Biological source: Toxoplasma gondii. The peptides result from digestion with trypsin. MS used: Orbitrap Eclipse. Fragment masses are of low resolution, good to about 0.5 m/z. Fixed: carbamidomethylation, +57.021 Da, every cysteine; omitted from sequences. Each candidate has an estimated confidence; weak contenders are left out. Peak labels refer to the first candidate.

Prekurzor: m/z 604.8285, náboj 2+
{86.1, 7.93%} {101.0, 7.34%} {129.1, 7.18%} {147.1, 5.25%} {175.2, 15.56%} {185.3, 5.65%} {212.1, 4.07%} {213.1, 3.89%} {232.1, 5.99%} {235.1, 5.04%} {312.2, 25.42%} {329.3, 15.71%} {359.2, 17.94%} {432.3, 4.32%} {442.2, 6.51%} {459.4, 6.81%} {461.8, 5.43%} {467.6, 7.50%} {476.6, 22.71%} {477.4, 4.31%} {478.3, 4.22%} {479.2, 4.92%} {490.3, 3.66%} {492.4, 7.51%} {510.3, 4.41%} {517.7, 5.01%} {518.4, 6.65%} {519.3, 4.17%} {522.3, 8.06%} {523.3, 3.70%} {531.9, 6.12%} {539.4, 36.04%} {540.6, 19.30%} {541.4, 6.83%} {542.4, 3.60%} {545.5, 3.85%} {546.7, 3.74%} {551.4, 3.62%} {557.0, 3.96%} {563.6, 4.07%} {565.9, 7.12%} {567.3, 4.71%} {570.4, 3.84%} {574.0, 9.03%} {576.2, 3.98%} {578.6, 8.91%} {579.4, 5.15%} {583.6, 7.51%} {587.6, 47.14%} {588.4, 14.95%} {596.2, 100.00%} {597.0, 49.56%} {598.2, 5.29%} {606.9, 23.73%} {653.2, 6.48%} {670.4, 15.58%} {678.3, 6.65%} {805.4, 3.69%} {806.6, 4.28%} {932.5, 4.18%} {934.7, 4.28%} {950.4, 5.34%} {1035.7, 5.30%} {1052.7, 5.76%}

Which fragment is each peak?
86.1 (immonium L/I), 101.0 (a1), 175.2 (y1), 232.1 (y2), 442.2 (y4), 476.6 (y8++), 522.3 (y5-NH3), 523.3 (y5-NH3 isotope), 539.4 (y5), 596.2 (p-H2O++), 653.2 (b5-NH3), 670.4 (b5), 806.6 (y7-NH3)

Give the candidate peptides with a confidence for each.
QEQQRPPLGR
Posterior probability: 98%
Alternative assignments: none in contention

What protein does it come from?
Uncharacterized protein (TGME49_315510, A0A125YVR2), residues 225 to 234.

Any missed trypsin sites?
Missed cleavages: none.